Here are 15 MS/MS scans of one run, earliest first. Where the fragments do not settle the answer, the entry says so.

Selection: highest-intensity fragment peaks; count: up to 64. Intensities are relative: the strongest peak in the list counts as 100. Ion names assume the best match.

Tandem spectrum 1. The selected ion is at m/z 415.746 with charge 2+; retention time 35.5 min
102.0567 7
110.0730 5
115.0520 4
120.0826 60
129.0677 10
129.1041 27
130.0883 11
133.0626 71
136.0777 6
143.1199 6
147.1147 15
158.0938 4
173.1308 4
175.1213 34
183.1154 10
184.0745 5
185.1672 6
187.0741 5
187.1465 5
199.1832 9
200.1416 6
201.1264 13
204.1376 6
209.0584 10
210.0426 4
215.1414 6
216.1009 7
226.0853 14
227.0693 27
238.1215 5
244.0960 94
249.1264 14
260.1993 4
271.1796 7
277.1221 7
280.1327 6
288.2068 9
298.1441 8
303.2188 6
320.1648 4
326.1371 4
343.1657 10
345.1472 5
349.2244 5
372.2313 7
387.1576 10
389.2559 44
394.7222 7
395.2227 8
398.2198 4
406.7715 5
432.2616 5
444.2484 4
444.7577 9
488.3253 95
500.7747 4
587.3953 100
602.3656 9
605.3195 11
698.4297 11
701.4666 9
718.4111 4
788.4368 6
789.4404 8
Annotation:
m/z 175.1213: y1
m/z 288.2068: y2
m/z 389.2559: y3
m/z 488.3253: y4
m/z 587.3953: y5
m/z 244.0960: b2
m/z 343.1657: b3
m/z 158.0938: y1-NH3
m/z 271.1796: y2-NH3
m/z 372.2313: y3-NH3
m/z 698.4297: y6-NH3
m/z 349.2244: y6-H2O^2+
m/z 226.0853: b2-H2O
m/z 227.0693: b2-NH3
m/z 326.1371: b3-NH3
m/z 216.1009: a2
m/z 173.1308: int(VT-CO)
m/z 183.1154: int(VT-H2O)
m/z 187.1465: int(TL-CO)
m/z 201.1264: int(VT)
m/z 215.1414: int(TL)
Rank 1: DQVVTLR, probability 98%

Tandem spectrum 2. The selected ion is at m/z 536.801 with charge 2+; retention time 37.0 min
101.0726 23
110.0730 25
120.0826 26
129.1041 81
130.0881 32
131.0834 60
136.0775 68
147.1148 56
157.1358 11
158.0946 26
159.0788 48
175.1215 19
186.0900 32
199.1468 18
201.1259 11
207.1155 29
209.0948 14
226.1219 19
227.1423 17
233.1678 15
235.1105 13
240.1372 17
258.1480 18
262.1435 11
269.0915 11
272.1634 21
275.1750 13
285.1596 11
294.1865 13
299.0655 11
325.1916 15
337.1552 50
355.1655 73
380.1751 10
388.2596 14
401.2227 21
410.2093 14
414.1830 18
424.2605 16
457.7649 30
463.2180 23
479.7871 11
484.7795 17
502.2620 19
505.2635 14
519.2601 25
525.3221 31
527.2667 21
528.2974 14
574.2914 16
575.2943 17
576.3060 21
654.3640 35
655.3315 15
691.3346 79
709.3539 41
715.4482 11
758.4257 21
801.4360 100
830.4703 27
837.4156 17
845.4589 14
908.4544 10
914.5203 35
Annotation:
m/z 147.1148: y1
m/z 275.1750: y2
m/z 388.2596: y3
m/z 525.3221: y4
m/z 654.3640: y5
m/z 801.4360: y6
m/z 401.2227: y6^2+
m/z 914.5203: y7
m/z 457.7649: y7^2+
m/z 159.0788: b2
m/z 272.1634: b3
m/z 129.1041: y1-H2O
m/z 130.0881: y1-NH3
m/z 258.1480: y2-NH3
m/z 131.0834: a2
m/z 414.1830: int(FEH)
m/z 527.2667: int(IFEH)
m/z 101.0726: imm(Q)
m/z 110.0730: imm(H)
m/z 120.0826: imm(F)
Rank 1: SAIFEHLQK, probability 99%

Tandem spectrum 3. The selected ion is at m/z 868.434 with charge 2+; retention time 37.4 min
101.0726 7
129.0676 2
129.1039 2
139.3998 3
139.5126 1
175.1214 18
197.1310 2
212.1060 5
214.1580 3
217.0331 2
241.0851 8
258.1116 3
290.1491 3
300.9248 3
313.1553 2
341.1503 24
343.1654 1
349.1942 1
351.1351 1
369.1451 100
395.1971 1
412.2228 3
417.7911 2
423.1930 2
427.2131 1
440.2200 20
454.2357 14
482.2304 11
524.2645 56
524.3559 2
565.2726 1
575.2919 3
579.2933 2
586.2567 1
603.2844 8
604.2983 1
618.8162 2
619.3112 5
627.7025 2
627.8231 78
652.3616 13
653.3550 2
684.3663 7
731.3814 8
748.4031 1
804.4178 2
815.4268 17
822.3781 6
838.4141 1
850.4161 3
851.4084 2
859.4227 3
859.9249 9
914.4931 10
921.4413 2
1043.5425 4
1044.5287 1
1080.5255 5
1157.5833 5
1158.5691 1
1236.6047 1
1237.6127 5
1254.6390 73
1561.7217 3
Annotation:
m/z 175.1214: y1
m/z 290.1491: y2
m/z 427.2131: y3
m/z 524.2645: y4
m/z 652.3616: y5
m/z 815.4268: y6
m/z 914.4931: y7
m/z 1043.5425: y8
m/z 1157.5833: y9
m/z 579.2933: y9^2+
m/z 1254.6390: y10
m/z 627.8231: y10^2+
m/z 684.3663: y11^2+
m/z 748.4031: y12^2+
m/z 241.0851: b2
m/z 369.1451: b3
m/z 482.2304: b4
m/z 822.3781: b7
m/z 921.4413: b8
m/z 1237.6127: y10-NH3
m/z 618.8162: y10-H2O^2+
m/z 619.3112: y10-NH3^2+
m/z 351.1351: b3-H2O
m/z 341.1503: a3
m/z 454.2357: a4
m/z 859.4227: parent-H2O^2+
m/z 859.9249: parent-NH3^2+
m/z 212.1060: int(PN)
m/z 258.1116: int(EQ)
m/z 343.1654: int(NEV)
m/z 440.2200: int(PNEV)
m/z 603.2844: int(PNEVY)
m/z 731.3814: int(PNEVYK)
m/z 101.0726: imm(Q)
Rank 1: (pyro)-QEQIPNEVYKPHDR, probability 99%

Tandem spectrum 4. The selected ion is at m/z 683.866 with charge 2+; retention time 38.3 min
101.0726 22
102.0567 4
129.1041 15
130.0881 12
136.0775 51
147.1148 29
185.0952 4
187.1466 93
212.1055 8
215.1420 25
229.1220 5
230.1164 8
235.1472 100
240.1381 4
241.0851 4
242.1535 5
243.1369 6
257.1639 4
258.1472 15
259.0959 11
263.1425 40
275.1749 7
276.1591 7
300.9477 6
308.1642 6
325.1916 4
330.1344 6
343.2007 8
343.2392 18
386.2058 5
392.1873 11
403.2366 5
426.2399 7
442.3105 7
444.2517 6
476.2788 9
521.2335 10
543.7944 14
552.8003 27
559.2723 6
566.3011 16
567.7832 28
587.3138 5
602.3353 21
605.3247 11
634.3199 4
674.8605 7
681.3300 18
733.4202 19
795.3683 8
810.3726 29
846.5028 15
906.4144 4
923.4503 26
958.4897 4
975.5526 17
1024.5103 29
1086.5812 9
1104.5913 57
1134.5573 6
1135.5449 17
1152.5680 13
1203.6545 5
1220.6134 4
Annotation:
m/z 147.1148: y1
m/z 276.1591: y2
m/z 476.2788: y4
m/z 605.3247: y5
m/z 733.4202: y6
m/z 846.5028: y7
m/z 975.5526: y8
m/z 1104.5913: y9
m/z 552.8003: y9^2+
m/z 1203.6545: y10
m/z 602.3353: y10^2+
m/z 263.1425: b2
m/z 392.1873: b3
m/z 521.2335: b4
m/z 634.3199: b5
m/z 1220.6134: b10
m/z 129.1041: y1-H2O
m/z 130.0881: y1-NH3
m/z 258.1472: y2-H2O
m/z 587.3138: y5-H2O
m/z 1086.5812: y9-H2O
m/z 543.7944: y9-H2O^2+
m/z 235.1472: a2
m/z 674.8605: parent-H2O^2+
m/z 229.1220: int(VE)
m/z 241.0851: int(EE-H2O)
m/z 243.1369: int(EL)
m/z 259.0959: int(EE)
m/z 102.0567: imm(E)
m/z 136.0775: imm(Y)
Rank 1: YVEELKESLEK, probability 99%
Probable second peptide in the scan: TIQTLEDYQQK, charge 2, m/z 683.86; its peaks: b2 215.1420, y2 275.1749, b3 343.2007, y3 403.2366, b4 444.2517, y4 566.3011, y5 681.3300, y6 810.3726, y8 1024.5103, y9 1152.5680

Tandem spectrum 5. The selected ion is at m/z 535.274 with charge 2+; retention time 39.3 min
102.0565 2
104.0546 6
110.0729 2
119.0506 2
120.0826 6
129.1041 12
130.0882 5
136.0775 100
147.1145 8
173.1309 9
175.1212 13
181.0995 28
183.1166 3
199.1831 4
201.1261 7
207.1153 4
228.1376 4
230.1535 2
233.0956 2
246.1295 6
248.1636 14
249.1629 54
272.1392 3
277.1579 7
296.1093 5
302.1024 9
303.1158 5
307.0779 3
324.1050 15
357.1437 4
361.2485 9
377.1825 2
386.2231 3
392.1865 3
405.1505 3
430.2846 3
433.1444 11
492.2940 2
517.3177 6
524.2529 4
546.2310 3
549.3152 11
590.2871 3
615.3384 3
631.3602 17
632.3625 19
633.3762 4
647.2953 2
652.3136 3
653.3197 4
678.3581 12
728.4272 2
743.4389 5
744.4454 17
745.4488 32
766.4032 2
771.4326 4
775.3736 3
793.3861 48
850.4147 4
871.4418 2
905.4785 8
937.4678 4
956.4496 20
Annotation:
m/z 147.1145: y1
m/z 248.1636: y2
m/z 361.2485: y3
m/z 492.2940: y4
m/z 549.3152: y5
m/z 678.3581: y6
m/z 793.3861: y7
m/z 956.4496: y8
m/z 277.1579: b2
m/z 392.1865: b3
m/z 129.1041: y1-H2O
m/z 130.0882: y1-NH3
m/z 230.1535: y2-H2O
m/z 775.3736: y7-H2O
m/z 249.1629: a2
m/z 302.1024: int(DEG)
m/z 433.1444: int(DEGM)
m/z 102.0565: imm(E)
m/z 104.0546: imm(M)
m/z 136.0775: imm(Y)
Rank 1: LYDEGMITK, probability 99%
Probable second peptide in the scan: YC(cam)INSAALR, charge 2, m/z 534.28; its peaks: y1 175.1212, b2 324.1050, y4 430.2846, y5 517.3177, y6 631.3602, y7 744.4454

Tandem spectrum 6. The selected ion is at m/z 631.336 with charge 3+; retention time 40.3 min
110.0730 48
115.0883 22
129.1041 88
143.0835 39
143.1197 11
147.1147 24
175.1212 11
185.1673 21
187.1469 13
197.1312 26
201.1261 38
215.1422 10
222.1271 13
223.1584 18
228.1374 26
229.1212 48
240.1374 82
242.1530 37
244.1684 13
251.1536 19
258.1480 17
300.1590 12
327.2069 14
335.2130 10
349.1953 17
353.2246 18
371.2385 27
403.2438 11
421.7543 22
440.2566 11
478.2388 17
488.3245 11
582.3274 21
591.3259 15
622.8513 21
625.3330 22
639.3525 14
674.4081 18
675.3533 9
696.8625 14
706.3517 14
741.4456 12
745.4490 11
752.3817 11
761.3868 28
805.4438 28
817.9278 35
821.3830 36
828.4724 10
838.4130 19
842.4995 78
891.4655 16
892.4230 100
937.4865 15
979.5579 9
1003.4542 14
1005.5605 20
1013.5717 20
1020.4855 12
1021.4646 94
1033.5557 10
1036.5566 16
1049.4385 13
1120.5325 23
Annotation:
m/z 175.1212: y1
m/z 488.3245: y4
m/z 674.4081: y5
m/z 745.4490: y6
m/z 842.4995: y7
m/z 421.7543: y7^2+
m/z 979.5579: y8
m/z 582.3274: y10^2+
m/z 639.3525: y11^2+
m/z 696.8625: y12^2+
m/z 761.3868: y13^2+
m/z 817.9278: y14^2+
m/z 258.1480: b2
m/z 752.3817: y13-H2O^2+
m/z 240.1374: b2-H2O
m/z 353.2246: b3-H2O
m/z 625.3330: parent-H2O^3+
m/z 110.0730: imm(H)
Rank 1: EKIEDNPSHPAWLVTR, probability 99%

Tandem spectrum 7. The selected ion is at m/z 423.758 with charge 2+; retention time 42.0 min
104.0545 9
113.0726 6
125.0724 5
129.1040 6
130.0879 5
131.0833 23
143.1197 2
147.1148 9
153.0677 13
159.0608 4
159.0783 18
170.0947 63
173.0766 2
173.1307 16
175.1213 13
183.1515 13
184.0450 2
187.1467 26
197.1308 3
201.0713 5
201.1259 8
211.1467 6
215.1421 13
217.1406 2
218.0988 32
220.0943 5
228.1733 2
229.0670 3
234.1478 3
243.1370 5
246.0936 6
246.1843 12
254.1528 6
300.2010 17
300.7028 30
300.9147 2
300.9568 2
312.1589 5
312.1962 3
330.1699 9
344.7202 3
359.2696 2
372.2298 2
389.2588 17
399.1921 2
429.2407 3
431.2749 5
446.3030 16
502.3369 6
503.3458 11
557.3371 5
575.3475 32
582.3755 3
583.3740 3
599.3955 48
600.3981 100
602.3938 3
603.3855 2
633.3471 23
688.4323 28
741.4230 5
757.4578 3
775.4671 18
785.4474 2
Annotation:
m/z 147.1148: y1
m/z 246.1843: y2
m/z 359.2696: y3
m/z 446.3030: y4
m/z 575.3475: y5
m/z 688.4323: y6
m/z 344.7202: y6^2+
m/z 775.4671: y7
m/z 159.0783: b2
m/z 129.1040: y1-H2O
m/z 130.0879: y1-NH3
m/z 228.1733: y2-H2O
m/z 215.1421: y4-NH3^2+
m/z 557.3371: y5-H2O
m/z 757.4578: y7-H2O
m/z 254.1528: b3-H2O
m/z 131.0833: a2
m/z 312.1589: int(SLE-H2O)
m/z 330.1699: int(SLE)
m/z 429.2407: int(ESIV)
Rank 1: ASLESIVK, probability 99%

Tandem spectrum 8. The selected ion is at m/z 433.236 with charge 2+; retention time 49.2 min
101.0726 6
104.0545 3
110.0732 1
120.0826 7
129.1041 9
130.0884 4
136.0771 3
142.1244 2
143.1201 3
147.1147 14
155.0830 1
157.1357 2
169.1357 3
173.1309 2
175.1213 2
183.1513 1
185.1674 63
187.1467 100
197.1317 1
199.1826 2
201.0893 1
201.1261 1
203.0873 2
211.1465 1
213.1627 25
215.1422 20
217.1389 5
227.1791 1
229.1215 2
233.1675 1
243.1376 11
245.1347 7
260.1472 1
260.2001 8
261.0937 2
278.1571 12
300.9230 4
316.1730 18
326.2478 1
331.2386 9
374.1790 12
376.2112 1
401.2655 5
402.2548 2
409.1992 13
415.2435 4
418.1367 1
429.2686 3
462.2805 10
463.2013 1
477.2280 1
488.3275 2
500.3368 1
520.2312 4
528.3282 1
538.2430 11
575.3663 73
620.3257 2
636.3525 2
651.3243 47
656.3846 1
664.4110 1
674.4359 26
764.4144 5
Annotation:
m/z 147.1147: y1
m/z 278.1571: y2
m/z 409.1992: y3
m/z 538.2430: y4
m/z 651.3243: y5
m/z 764.4144: y6
m/z 215.1422: b2
m/z 129.1041: y1-H2O
m/z 130.0884: y1-NH3
m/z 260.1472: y2-H2O
m/z 520.2312: y4-H2O
m/z 197.1317: b2-H2O
m/z 187.1467: a2
m/z 374.1790: int(LEM)
m/z 104.0545: imm(M)
Rank 1: TLLEMMK, probability 99%

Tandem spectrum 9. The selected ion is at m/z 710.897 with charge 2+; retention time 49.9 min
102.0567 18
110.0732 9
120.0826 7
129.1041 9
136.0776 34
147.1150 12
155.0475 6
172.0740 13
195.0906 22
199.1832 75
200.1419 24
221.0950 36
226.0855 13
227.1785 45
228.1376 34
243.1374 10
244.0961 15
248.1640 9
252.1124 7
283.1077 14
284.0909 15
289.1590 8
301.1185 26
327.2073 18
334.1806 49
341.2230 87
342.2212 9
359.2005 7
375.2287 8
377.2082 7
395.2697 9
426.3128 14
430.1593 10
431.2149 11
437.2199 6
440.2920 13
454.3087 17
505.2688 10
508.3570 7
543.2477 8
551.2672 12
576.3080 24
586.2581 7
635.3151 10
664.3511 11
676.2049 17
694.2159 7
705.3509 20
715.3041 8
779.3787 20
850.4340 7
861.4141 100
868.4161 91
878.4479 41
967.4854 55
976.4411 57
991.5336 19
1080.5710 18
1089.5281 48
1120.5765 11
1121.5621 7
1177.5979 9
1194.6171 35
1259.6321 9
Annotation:
m/z 147.1150: y1
m/z 248.1640: y2
m/z 377.2082: y3
m/z 505.2688: y4
m/z 576.3080: y5
m/z 705.3509: y6
m/z 868.4161: y7
m/z 967.4854: y8
m/z 1080.5710: y9
m/z 1194.6171: y10
m/z 227.1785: b2
m/z 341.2230: b3
m/z 454.3087: b4
m/z 129.1041: y1-H2O
m/z 359.2005: y3-H2O
m/z 1177.5979: y10-NH3
m/z 199.1832: a2
m/z 426.3128: a4
m/z 327.2073: int(NLV)
m/z 440.2920: int(LNLV)
m/z 102.0567: imm(E)
m/z 136.0776: imm(Y)
Rank 1: ILNLVYEAQETK, probability 99%
Probable second peptide in the scan: YGIIDPEMEVEK, charge 2, m/z 711.85; its peaks: b2 221.0950, b3 334.1806, y3 375.2287, y5 635.3151, y7 861.4141, y8 976.4411, y9 1089.5281, y11 1259.6321

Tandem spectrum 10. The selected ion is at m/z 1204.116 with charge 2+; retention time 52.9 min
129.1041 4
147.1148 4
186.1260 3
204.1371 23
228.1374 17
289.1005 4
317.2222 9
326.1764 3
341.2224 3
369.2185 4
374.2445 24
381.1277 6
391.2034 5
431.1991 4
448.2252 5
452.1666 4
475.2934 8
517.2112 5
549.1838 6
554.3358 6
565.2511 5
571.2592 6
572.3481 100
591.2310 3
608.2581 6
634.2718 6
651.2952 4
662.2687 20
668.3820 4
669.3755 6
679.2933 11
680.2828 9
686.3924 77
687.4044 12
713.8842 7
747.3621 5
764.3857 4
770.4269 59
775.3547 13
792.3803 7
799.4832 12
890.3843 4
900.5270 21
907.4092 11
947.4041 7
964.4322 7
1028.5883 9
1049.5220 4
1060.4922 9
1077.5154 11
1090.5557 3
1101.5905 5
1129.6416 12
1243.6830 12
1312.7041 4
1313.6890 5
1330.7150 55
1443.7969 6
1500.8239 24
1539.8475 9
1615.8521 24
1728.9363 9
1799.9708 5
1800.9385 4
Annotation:
m/z 147.1148: y1
m/z 204.1371: y2
m/z 317.2222: y3
m/z 374.2445: y4
m/z 475.2934: y5
m/z 572.3481: y6
m/z 686.3924: y7
m/z 799.4832: y8
m/z 900.5270: y9
m/z 1028.5883: y10
m/z 1129.6416: y11
m/z 1243.6830: y12
m/z 1330.7150: y13
m/z 1443.7969: y14
m/z 1500.8239: y15
m/z 1615.8521: y16
m/z 1728.9363: y17
m/z 1799.9708: y18
m/z 1090.5557: y21^2+
m/z 228.1374: b2
m/z 391.2034: b3
m/z 448.2252: b4
m/z 608.2581: b5
m/z 679.2933: b6
m/z 792.3803: b7
m/z 907.4092: b8
m/z 964.4322: b9
m/z 1077.5154: b10
m/z 129.1041: y1-H2O
m/z 186.1260: y2-H2O
m/z 554.3358: y6-H2O
m/z 668.3820: y7-H2O
m/z 1312.7041: y13-H2O
m/z 1313.6890: y13-NH3
m/z 713.8842: y14-NH3^2+
m/z 431.1991: b4-NH3
m/z 591.2310: b5-NH3
m/z 662.2687: b6-NH3
m/z 775.3547: b7-NH3
m/z 890.3843: b8-NH3
m/z 947.4041: b9-NH3
m/z 1060.4922: b10-NH3
m/z 764.3857: a7
m/z 1049.5220: a10
m/z 289.1005: int(GC(cam)A)
m/z 369.2185: int(PTGL)
m/z 381.1277: int(YGC(cam))
m/z 452.1666: int(YGC(cam)A)
Rank 1: LNYGC(cam)ALDGISNTQTINPTGLGK, probability 98%

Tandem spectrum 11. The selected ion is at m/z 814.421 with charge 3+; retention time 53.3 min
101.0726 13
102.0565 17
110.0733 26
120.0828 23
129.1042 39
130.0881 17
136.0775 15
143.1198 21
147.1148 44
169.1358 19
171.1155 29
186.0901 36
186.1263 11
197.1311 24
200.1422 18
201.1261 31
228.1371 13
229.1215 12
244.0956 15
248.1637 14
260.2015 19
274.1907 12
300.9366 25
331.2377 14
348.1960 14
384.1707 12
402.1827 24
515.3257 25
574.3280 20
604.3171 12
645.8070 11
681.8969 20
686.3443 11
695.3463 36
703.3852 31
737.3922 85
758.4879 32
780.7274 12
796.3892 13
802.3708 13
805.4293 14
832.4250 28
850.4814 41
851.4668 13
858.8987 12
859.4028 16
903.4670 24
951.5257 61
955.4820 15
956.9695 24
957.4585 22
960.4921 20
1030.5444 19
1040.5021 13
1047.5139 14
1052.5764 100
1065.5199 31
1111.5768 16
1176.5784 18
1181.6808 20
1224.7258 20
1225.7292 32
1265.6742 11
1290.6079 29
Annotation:
m/z 147.1148: y1
m/z 260.2015: y2
m/z 331.2377: y3
m/z 574.3280: y5
m/z 737.3922: y6
m/z 850.4814: y7
m/z 951.5257: y8
m/z 1052.5764: y9
m/z 1265.6742: y11
m/z 805.4293: y15^2+
m/z 604.3171: b5
m/z 703.3852: b6
m/z 832.4250: b7
m/z 903.4670: b8
m/z 960.4921: b9
m/z 1047.5139: b10
m/z 1176.5784: b11
m/z 1290.6079: b12
m/z 645.8070: b12^2+
m/z 695.3463: b13^2+
m/z 796.3892: b15^2+
m/z 129.1042: y1-H2O
m/z 130.0881: y1-NH3
m/z 686.3443: b13-H2O^2+
m/z 143.1198: int(AV-CO)
m/z 171.1155: int(AV)
m/z 201.1261: int(VT)
m/z 229.1215: int(VE)
m/z 244.0956: int(EN)
m/z 101.0726: imm(Q)
m/z 102.0565: imm(E)
m/z 120.0828: imm(F)
m/z 136.0775: imm(Y)
Rank 1: KFEQAVEAGSENVTTLYNEAIK, probability 99%

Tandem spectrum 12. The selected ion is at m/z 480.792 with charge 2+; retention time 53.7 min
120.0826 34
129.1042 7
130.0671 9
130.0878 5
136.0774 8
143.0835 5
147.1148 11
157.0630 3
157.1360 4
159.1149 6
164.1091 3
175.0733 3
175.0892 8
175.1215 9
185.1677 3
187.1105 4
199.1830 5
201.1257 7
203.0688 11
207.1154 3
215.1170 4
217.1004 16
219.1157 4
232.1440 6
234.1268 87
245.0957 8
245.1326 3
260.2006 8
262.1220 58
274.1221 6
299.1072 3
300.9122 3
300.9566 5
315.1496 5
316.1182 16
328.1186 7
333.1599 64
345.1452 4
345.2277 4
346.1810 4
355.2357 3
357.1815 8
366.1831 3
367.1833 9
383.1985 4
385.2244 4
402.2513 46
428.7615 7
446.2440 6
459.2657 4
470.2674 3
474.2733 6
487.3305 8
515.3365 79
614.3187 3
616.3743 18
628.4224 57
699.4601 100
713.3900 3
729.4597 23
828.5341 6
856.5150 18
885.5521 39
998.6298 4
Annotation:
m/z 175.1215: y1
m/z 232.1440: y2
m/z 345.2277: y3
m/z 402.2513: y4
m/z 515.3365: y5
m/z 628.4224: y6
m/z 699.4601: y7
m/z 262.1220: b2
m/z 333.1599: b3
m/z 446.2440: b4
m/z 215.1170: y2-NH3
m/z 385.2244: y4-NH3
m/z 245.0957: b2-NH3
m/z 315.1496: b3-H2O
m/z 234.1268: a2
m/z 219.1157: int(FA)
m/z 355.2357: int(AIIG)
m/z 120.0826: imm(F)
Rank 1: NFAIIGLGR, probability 99%

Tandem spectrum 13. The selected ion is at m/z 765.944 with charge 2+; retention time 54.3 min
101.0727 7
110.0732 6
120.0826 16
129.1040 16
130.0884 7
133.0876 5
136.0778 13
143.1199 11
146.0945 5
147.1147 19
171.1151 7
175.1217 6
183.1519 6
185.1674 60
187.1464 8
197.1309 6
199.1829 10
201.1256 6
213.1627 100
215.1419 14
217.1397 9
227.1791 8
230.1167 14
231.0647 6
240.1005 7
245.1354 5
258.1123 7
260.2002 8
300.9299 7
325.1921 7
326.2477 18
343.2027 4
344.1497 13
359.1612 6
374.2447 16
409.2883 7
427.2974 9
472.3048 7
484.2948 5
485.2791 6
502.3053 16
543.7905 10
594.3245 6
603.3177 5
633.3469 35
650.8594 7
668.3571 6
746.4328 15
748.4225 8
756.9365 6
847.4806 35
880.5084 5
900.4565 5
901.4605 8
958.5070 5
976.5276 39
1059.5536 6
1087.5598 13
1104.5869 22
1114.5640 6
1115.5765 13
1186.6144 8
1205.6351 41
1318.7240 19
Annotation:
m/z 147.1147: y1
m/z 260.2002: y2
m/z 374.2447: y3
m/z 502.3053: y4
m/z 633.3469: y5
m/z 746.4328: y6
m/z 847.4806: y7
m/z 976.5276: y8
m/z 1104.5869: y9
m/z 1205.6351: y10
m/z 603.3177: y10^2+
m/z 1318.7240: y11
m/z 213.1627: b2
m/z 326.2477: b3
m/z 427.2974: b4
m/z 129.1040: y1-H2O
m/z 130.0884: y1-NH3
m/z 484.2948: y4-H2O
m/z 485.2791: y4-NH3
m/z 958.5070: y8-H2O
m/z 1087.5598: y9-NH3
m/z 543.7905: y9-H2O^2+
m/z 650.8594: y11-H2O^2+
m/z 409.2883: b4-H2O
m/z 185.1674: a2
m/z 756.9365: parent-H2O^2+
m/z 187.1464: int(LT-CO)
m/z 197.1309: int(LT-H2O)
m/z 199.1829: int(LL-CO)
m/z 215.1419: int(LT)
m/z 217.1397: int(IM-CO)
m/z 227.1791: int(LL)
m/z 230.1167: int(TQ)
m/z 240.1005: int(QE-H2O)
m/z 245.1354: int(IM)
m/z 258.1123: int(QE)
m/z 325.1921: int(LTQ-H2O)
m/z 343.2027: int(LTQ)
m/z 359.1612: int(TQE)
m/z 101.0727: imm(Q)
Rank 1: VLLTQETIMQNLK, probability 99%

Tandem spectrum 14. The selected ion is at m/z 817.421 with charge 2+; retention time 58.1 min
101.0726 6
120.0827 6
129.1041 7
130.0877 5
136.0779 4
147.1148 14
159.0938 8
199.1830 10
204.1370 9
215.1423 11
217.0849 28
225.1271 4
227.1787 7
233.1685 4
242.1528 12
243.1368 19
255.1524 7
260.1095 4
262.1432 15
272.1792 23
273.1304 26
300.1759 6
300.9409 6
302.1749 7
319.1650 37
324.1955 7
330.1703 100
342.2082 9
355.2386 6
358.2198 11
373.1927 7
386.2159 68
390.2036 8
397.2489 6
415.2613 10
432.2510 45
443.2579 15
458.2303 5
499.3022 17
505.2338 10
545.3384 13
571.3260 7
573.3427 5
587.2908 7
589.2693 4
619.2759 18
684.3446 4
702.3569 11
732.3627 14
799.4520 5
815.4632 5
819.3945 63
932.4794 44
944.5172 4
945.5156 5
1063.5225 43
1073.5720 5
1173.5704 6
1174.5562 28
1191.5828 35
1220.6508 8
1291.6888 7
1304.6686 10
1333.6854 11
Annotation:
m/z 147.1148: y1
m/z 262.1432: y2
m/z 390.2036: y3
m/z 505.2338: y4
m/z 619.2759: y5
m/z 732.3627: y6
m/z 819.3945: y7
m/z 932.4794: y8
m/z 1063.5225: y9
m/z 1191.5828: y10
m/z 1304.6686: y11
m/z 217.0849: b2
m/z 330.1703: b3
m/z 443.2579: b4
m/z 702.3569: b6
m/z 129.1041: y1-H2O
m/z 130.0877: y1-NH3
m/z 458.2303: y8-NH3^2+
m/z 1173.5704: y10-H2O
m/z 1174.5562: y10-NH3
m/z 587.2908: y10-H2O^2+
m/z 684.3446: b6-H2O
m/z 302.1749: a3
m/z 415.2613: a4
m/z 199.1830: int(LI-CO)
m/z 227.1787: int(LI)
m/z 242.1528: int(IQ)
m/z 260.1095: int(QM)
m/z 342.2082: int(DLI)
m/z 355.2386: int(LIQ)
m/z 373.1927: int(IQM)
m/z 101.0726: imm(Q)
Rank 1: TDLIQMISLNDQDK, probability 99%

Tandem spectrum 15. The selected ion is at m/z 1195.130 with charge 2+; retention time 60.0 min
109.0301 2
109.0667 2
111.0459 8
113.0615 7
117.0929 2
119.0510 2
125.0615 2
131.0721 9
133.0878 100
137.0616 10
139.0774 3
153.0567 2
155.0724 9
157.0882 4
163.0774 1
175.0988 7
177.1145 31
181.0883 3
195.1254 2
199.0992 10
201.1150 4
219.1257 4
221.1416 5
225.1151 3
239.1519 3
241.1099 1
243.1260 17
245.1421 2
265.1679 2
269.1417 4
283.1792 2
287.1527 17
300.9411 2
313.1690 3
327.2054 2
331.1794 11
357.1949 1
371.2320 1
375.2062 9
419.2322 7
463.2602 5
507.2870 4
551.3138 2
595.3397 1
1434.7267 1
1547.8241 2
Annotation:
m/z 1434.7267: y13
m/z 1547.8241: y14
Rank 1: DQEGVTLVIC(cam)GDTPLLTSETIK, probability 30%; else DQEGVTLVIC(cam)GDTPLLTSETLK, probability 30%

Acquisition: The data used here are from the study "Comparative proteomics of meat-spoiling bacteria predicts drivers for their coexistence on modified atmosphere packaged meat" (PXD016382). Peptides were produced with trypsin as the protease. The instrument in this experiment was Q Exactive HF-X; ions were fragmented by HCD.